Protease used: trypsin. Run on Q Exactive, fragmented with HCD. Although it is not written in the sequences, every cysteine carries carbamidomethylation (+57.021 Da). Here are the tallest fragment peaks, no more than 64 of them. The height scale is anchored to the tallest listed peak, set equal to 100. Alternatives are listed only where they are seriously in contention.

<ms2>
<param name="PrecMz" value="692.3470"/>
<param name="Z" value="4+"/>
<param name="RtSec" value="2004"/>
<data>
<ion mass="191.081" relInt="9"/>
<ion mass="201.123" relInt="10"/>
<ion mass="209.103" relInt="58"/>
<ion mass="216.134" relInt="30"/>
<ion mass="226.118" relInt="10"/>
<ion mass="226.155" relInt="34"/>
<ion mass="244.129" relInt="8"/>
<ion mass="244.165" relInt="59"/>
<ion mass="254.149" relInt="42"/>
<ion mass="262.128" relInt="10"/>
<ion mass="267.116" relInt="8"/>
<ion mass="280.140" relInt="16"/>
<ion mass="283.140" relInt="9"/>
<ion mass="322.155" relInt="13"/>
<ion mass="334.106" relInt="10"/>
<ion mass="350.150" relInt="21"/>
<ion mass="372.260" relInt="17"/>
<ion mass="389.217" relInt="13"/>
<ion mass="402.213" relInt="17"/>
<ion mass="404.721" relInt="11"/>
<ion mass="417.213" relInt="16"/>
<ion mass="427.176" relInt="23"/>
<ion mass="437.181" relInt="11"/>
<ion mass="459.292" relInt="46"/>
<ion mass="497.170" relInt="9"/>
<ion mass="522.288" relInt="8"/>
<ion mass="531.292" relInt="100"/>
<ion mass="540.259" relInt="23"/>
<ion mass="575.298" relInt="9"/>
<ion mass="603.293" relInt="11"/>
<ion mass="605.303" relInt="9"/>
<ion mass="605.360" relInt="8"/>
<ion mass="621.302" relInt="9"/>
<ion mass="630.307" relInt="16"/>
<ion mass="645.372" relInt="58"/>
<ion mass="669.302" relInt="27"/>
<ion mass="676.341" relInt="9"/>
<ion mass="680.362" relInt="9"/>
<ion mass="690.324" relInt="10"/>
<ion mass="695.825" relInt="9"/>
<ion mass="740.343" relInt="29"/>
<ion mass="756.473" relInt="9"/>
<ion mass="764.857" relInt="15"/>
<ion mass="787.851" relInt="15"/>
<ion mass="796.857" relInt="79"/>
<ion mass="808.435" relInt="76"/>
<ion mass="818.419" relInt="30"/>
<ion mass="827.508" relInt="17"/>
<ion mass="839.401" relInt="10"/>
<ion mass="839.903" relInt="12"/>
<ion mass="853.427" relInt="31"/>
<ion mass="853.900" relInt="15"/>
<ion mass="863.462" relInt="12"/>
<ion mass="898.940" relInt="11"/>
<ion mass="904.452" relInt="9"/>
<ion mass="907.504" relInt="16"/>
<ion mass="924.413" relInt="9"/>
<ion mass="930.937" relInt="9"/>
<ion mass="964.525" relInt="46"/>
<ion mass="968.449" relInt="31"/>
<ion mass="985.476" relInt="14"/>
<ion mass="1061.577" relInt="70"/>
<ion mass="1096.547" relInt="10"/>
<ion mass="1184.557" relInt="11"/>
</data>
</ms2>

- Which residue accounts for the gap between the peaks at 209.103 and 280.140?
  The gap comes to 71.037. The residue that fits is alanine (A), residue mass 71.037.

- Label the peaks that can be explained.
  y(2) +PK (244.165), y(3) +K (372.260), y(4) +S (459.292), y(5) +W (645.372), y(6) +Y (808.435), y(6) 2+ (404.721), y(7) +V (907.504), y(8) +G (964.525), y(9) +P (1061.577), y(9) 2+ (531.292), y(17) 3+ (676.341), b(2) +HA (209.103), b(3) +A (280.140), b(4) +M(ox) (427.176), b(5) +L (540.259), b(6) +E (669.302), b(7) +A (740.343), b(8) +L (853.427), b(9) +D (968.449), b(10) +K (1096.547), b(11) 2+ +Y (630.307), b(12) 2+ +M (695.825), b(14) 2+ +SD (796.857), y(2)-H2O (226.155), y(9)-H2O 2+ (522.288), b(3)-H2O (262.128), b(6)-CH4SO (605.303), b(9)-CH4SO (904.452), b(11)-H2O 2+ (621.302), b(14)-H2O 2+ (787.851), internal SK (216.134), internal DK (244.129), internal PGV (254.149), internal YW-CO (322.155), internal MSD (334.106), internal YW (350.150), internal WSK (402.213), internal PGVY (417.213), internal YWS (437.181), internal YMSD (497.170), internal PGVYW (603.293), internal PGVYWS (690.324)

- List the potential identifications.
  HAAM(ox)LEALDKYMSDIPGVYWSKPK, very strong, 99%

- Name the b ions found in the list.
  b2, b3, b4, b5, b6, b7, b8, b9, b10, b11, b12 and b14.